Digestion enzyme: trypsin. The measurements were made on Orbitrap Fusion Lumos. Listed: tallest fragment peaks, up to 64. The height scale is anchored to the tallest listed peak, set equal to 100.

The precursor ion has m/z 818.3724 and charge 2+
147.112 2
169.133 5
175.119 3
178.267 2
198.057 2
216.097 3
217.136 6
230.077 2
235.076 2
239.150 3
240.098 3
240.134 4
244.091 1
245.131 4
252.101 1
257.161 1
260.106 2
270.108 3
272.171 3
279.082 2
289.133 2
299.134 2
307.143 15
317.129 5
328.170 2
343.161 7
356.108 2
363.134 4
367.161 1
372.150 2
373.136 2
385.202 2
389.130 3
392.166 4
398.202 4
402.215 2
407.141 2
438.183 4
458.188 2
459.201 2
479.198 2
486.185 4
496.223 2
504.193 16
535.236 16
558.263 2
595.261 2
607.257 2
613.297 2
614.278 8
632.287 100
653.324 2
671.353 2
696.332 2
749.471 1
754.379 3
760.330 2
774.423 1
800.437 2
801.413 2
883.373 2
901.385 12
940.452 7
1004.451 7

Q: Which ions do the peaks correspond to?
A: 147.112: y(1); 307.143: y(2); 438.183: y(3); 535.236: y(4); 632.287: y(5); 901.385: y(8); 245.131: b(2); 392.166: b(3); 479.198: b(4); 607.257: b(5); 1004.451: b(9); 289.133: y(2)-H2O; 883.373: y(8)-H2O; 614.278: y(11)-NH3++; 328.170: b(3)-CH4SO; 671.353: b(6)-CH4SO; 940.452: b(9)-CH4SO; 217.136: a(2); 216.097: internal SQ; 235.076: internal M[Oxidation]S; 257.161: internal QK; 270.108: internal PGD; 279.082: internal MM[Oxidation]; 363.134: internal M[Oxidation]SQ; 367.161: internal PGDP; 389.130: internal PMC[Carbamidomethyl]; 398.202: internal KPGD; 486.185: internal PPMC[Carbamidomethyl]

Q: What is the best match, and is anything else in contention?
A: LMM[Oxidation]SQKPGDPPMC[Carbamidomethyl]K
Match confidence: very strong

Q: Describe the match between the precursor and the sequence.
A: With a calculated m/z of 818.3717, the error comes to +0.8 ppm.

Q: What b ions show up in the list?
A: b2, b3, b4, b5 and b9.

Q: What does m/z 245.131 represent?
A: m/z 245.131 represents b(2), namely the first 2 residues (LM), charge 1+.